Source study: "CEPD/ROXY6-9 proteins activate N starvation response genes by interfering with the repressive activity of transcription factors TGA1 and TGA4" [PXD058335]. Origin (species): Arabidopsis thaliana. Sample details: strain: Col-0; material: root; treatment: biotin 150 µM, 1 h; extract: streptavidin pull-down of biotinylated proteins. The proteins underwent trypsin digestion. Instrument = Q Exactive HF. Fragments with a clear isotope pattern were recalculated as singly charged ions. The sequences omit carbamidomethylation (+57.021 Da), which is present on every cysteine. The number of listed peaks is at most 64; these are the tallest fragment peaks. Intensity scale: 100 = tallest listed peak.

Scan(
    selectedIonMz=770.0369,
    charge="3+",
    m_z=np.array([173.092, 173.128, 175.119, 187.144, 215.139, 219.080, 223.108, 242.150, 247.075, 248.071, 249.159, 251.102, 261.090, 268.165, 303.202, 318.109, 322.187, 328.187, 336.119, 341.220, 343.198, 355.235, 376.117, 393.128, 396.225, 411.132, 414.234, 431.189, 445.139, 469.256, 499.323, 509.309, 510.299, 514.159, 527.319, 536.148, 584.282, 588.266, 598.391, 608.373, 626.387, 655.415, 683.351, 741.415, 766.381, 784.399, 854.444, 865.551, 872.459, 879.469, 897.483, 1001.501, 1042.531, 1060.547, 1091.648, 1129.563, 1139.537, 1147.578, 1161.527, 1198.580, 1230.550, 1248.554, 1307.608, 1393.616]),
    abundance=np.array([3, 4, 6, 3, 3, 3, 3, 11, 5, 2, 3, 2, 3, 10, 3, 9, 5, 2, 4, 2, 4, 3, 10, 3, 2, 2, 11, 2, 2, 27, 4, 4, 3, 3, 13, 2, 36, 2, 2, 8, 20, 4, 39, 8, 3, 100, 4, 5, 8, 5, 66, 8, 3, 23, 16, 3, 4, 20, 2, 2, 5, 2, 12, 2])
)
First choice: ATLQLVDMECSYLTVDFFR (0.99)
Mods: only the fixed ones
Theoretical neutral mass: 2307.0915 Da
Share of listed intensity explained: 88%
Bonds covered: 16 of 18
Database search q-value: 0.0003
Stretches of unproven order: A1-T2, L3-Q4
Peak assignments:
173.092 b2
175.119 y1
187.144 internal TL-CO
215.139 internal TL
219.080 internal DM-CO
223.108 internal SY-CO
242.150 internal LQ
247.075 internal DM
248.071 internal CS
251.102 internal SY
261.090 internal ME
268.165 b3-H2O
322.187 y2
328.187 internal LVD
341.220 internal QLV
343.198 internal TLQ
355.235 internal LQL
376.117 internal DME
396.225 b4-H2O
411.132 internal CSY
414.234 b4
469.256 y3
499.323 a5
509.309 b5-H2O
527.319 b5
536.148 internal DMEC
584.282 y4
598.391 a6
608.373 b6-H2O
626.387 b6
683.351 y5
741.415 b7
766.381 y6-H2O
784.399 y6
854.444 b8-H2O
872.459 b8
879.469 y7-H2O
897.483 y7
1001.501 b9
1042.531 y8-H2O
1060.547 y8
1129.563 y9-H2O
1147.578 y9
1161.527 b10
1230.550 b11-H2O
1248.554 b11
1307.608 y10
1393.616 b12-H2O